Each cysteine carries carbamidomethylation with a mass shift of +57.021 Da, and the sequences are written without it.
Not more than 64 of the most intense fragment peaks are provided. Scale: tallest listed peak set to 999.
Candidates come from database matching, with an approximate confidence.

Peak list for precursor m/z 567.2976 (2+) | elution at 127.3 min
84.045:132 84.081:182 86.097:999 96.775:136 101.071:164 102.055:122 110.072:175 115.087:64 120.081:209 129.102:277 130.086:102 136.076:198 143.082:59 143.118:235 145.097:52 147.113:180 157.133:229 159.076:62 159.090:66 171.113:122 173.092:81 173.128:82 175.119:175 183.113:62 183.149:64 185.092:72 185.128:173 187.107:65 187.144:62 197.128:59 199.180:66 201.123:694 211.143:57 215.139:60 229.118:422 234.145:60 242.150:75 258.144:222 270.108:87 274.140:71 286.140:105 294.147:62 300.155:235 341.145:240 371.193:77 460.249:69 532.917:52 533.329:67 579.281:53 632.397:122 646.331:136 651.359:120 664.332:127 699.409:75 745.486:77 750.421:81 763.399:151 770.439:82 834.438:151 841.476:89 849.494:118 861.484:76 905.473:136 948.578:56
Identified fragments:
84.081 Imm-K-17
86.097 Imm-L/I
129.102 y1-18
130.086 y1-17
147.113 y1
201.123 a2
229.118 b2
242.150 internal AAV
300.155 b3
371.193 b4
664.332 y6
763.399 y7
770.439 y8-64
834.438 y8
841.476 y9-64
905.473 y9
Candidates: {"DLAAVM[Oxidation]ADALK": 0.99}
Modifications: oxidation on M6 | Formula: C48H84N12O17S | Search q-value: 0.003 | Order taken from the database: D1-L2, M6-L10

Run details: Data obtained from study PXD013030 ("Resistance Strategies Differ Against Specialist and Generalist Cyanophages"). Experimental condition: organism: Synechococcus; treatment: cyanophage infection. The enzyme used for digestion was trypsin. The instrument was Q Exactive, and the fragmentation method was HCD.